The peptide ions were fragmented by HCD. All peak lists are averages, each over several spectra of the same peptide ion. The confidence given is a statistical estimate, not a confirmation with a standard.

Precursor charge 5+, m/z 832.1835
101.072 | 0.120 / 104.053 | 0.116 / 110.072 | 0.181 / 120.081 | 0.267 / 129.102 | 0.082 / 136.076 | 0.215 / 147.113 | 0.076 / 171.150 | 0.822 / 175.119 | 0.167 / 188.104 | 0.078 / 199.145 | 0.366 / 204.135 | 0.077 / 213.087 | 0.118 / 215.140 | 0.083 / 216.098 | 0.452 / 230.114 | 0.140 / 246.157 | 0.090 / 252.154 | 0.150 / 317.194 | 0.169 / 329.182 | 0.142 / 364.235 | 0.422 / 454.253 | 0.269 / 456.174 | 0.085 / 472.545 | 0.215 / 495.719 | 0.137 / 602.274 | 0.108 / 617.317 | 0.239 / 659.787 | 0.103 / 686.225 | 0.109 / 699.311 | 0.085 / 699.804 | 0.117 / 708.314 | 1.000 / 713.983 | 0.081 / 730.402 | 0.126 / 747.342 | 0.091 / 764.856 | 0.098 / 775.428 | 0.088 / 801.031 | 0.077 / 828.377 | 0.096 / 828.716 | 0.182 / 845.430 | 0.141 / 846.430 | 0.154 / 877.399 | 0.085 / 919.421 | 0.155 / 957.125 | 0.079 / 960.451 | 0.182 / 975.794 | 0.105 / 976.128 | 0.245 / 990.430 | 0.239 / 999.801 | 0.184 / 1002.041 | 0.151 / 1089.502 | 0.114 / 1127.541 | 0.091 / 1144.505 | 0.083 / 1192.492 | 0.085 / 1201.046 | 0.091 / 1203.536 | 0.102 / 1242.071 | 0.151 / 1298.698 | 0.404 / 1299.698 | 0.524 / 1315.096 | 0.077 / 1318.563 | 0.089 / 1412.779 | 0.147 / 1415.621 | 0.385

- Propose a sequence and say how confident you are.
  NTYRPDNEMAFYYHIHSFLTQIPDNEDDIYHAAR
Certainty: 0.99

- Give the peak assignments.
  175.12 y1; 246.16 y2; 317.19 y3; 454.25 y4; 617.32 y5; 730.40 y6; 845.43 y7; 960.45 y8; 1089.50 y9; 1203.54 y10; 602.27 y10++; 1318.56 y11; 659.79 y11++; 1415.62 y12; 708.31 y12++; 472.55 y12+++; 764.86 y13++; 216.10 b2; 747.34 b6; 990.43 b8; 495.72 b8++; 713.98 b17+++; 1315.10 b21++; 699.31 y12-H2O++; 699.80 y12-NH3++; 1242.07 b20-H2O++; 188.10 a2; 213.09 int. PD; 215.14 int. LT; 230.11 int. TQ; 456.17 int. PDNE; 686.23 int. PDNEDD; 101.07 imm. Q; 104.05 imm. M; 110.07 imm. H; 120.08 imm. F; 136.08 imm. Y

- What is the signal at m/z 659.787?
  m/z 659.787 represents y11++, namely the last 11 residues (DNEDDIYHAAR), charge 2+.

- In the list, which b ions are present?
  b2, b6, b8, b17 and b21.

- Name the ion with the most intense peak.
  The peak at m/z 708.314 is y12++: the last 12 residues (PDNEDDIYHAAR), charge 2+.

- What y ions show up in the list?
  y1, y2, y3, y4, y5, y6, y7, y8, y9, y10, y11, y12 and y13.